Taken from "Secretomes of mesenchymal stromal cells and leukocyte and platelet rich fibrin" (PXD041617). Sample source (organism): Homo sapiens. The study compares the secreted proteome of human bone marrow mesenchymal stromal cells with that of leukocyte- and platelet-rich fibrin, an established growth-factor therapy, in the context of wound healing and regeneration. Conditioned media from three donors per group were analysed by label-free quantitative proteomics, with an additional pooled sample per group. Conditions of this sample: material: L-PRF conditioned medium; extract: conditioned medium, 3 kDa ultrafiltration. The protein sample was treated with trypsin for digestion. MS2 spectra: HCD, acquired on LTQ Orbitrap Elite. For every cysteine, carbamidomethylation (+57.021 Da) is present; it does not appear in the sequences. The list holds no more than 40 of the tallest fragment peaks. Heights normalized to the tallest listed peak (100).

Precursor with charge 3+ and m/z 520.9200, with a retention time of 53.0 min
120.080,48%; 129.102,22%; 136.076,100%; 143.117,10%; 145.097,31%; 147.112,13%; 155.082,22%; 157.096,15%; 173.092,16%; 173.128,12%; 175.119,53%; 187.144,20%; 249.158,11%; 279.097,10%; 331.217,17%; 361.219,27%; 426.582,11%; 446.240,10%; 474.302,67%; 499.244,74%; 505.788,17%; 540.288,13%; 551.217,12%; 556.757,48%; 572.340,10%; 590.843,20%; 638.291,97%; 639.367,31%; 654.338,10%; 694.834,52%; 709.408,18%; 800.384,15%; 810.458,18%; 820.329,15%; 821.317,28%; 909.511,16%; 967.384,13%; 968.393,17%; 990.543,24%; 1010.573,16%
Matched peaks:
175.119 → y1 +R
331.217 → y2 +R
499.244 → y7++
556.757 → y8++ +D
638.291 → y9++ +Y
694.834 → y10++ +L
173.092 → b2 +AT
540.288 → y4-NH3
654.338 → y5-NH3
155.082 → b2-H2O
145.097 → a2
279.097 → internal YD
136.076 → Y immonium
Putative IDs: {"ATLYDYYNPERR": 0.99}
Modifications: none | Molecular formula: C70H101N19O22 | Calculated mass: 1559.7369 Da | Error: +0.8 ppm | Backbone bonds with an ion: 6 of 11 | Observed mass: 1559.738 Da